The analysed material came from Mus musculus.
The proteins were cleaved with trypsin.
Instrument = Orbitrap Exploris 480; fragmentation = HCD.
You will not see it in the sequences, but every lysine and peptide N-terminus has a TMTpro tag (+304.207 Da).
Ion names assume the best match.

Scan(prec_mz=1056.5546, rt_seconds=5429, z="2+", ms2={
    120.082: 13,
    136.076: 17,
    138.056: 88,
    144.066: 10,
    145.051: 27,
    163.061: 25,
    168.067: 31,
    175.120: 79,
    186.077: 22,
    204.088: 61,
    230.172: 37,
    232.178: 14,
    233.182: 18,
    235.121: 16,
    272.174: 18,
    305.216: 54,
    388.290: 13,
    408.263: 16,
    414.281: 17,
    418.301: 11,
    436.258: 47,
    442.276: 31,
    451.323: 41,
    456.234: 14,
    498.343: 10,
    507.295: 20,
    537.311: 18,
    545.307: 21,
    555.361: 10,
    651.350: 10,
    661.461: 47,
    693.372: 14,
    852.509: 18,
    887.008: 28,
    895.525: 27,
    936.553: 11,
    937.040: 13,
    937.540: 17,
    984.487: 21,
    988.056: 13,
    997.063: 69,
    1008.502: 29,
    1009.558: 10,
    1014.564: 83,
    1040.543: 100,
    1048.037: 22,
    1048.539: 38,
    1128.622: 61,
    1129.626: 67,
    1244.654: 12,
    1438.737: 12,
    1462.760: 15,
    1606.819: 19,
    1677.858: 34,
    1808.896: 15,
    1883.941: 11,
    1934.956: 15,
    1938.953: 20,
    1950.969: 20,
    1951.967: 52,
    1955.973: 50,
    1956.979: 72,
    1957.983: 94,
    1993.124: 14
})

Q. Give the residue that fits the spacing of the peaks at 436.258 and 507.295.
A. Gap 71.037: alanine (A), residue mass 71.037.

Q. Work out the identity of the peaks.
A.
y1	175.12
y4	852.51
y6	1128.62
b1	436.26
b2	507.30
b4	651.35
b7	984.49
a1	408.26
parent-NH3(2+)	1048.04
immonium F	120.08
cleaved tag	305.22
parent-NH3(2+) isotope	1048.54
y6 isotope	1129.63

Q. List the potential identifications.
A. {"MAGSAFDFENMKR": "very strong, 99%"}